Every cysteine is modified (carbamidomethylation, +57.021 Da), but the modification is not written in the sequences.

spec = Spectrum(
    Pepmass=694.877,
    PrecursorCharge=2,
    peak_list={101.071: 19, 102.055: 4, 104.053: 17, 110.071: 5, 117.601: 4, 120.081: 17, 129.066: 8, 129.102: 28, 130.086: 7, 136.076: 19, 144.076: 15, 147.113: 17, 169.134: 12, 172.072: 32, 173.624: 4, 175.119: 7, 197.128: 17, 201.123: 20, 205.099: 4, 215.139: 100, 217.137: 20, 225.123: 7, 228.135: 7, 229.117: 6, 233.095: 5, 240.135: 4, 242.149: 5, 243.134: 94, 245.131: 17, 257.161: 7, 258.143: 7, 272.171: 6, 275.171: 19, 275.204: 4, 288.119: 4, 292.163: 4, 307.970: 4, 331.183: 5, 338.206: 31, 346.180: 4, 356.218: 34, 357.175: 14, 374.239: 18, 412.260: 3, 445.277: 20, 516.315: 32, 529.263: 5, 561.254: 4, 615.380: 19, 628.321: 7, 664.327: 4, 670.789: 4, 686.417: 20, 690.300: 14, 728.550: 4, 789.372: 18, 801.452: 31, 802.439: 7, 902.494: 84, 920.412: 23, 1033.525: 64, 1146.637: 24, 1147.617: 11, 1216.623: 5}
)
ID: EILMTDAVAAVQK (prob. 0.99)
Mods: none
Formula: C60H105N15O20S
Theoretical neutral mass: 1387.7381 Da
Observed mass: 1387.739 Da
Order taken from the database: E1-I2
Marked peaks: imm(Q) = 101.071, a1 = 102.055, imm(M) = 104.053, y1-18 = 129.102, y1-17 = 130.086, y1 = 147.113, MT-28 internal = 205.099, a2 = 215.139, LM-28 internal = 217.137, b2-18 = 225.123, VQ internal = 228.135, MT internal = 233.095, AVA internal = 242.149, b2 = 243.134, LM internal = 245.131, y2-18 = 257.161, y2-17 = 258.143, y2 = 275.171, TDA internal = 288.119, b3-18 = 338.206, LMT internal = 346.180, b3 = 356.218, DAVA internal = 357.175, y3 = 374.239, y4 = 445.277, y5 = 516.315, y6 = 615.380, y7 = 686.417, y8 = 801.452, y9 = 902.494, y10 = 1033.525

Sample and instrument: The sample derives from Nematostella vectensis. The proteins underwent trypsin digestion. Instrument used: Q Exactive. Charge deconvolution was applied to those fragments whose charge was readable.